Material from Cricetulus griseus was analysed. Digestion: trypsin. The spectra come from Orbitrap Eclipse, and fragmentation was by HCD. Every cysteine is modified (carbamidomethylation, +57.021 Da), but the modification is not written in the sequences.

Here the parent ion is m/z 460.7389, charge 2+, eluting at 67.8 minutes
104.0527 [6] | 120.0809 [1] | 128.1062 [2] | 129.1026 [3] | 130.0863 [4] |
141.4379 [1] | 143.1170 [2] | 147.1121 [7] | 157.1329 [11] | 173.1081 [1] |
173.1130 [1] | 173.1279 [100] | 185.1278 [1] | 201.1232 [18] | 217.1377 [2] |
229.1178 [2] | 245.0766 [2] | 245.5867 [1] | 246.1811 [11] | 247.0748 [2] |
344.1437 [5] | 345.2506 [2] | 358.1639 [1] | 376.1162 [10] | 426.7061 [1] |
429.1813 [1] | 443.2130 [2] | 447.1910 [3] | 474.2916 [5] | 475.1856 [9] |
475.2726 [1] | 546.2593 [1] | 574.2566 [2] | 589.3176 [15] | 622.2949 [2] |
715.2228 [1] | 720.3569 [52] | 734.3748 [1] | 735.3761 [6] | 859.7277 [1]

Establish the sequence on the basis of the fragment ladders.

With a charge of 2+, the precursor at m/z 460.7389 amounts to 919.463 Da as a neutral molecule.

We read the y series from the C-terminus, starting from water plus a proton (19.018):
y1 147.1121: +128.0943 = K
y2 246.1811: +99.0690 = V
y3 345.2506: +99.0695 = V
y4 474.2916: +129.0410 = E
y5 589.3176: +115.0260 = D
y6 720.3569: +131.0393 = M
Gap between the last y ion and the whole peptide (MH+): 200.11 = a gap, perhaps L/I + S, or T + V

b series, read from the N-terminus, beginning at a proton (1.007):
b2 201.1232: +200.1159 = a gap, perhaps L/I + S, or T + V
b4 447.1910: +246.0678 = a gap, perhaps D + M

From these steps alone: <gap 200.1159>MDEVVK.

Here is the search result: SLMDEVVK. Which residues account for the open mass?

Gap 200.1159 -> SL (200.116)
Whole peptide: calculated 919.468 Da, measured 919.463.

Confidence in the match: high, 99%
Assigned peaks: 147.1121 (y1); 246.1811 (y2); 345.2506 (y3); 474.2916 (y4); 589.3176 (y5); 720.3569 (y6); 201.1232 (b2); 447.1910 (b4); 129.1026 (y1-H2O); 130.0863 (y1-NH3); 429.1813 (b4-H2O); 173.1279 (a2); 229.1178 (int(EV)); 245.0766 (int(DE)); 247.0748 (int(MD)); 344.1437 (int(DEV)); 376.1162 (int(MDE)); 443.2130 (int(DEVV)); 475.1856 (int(MDEV)); 104.0527 (imm M)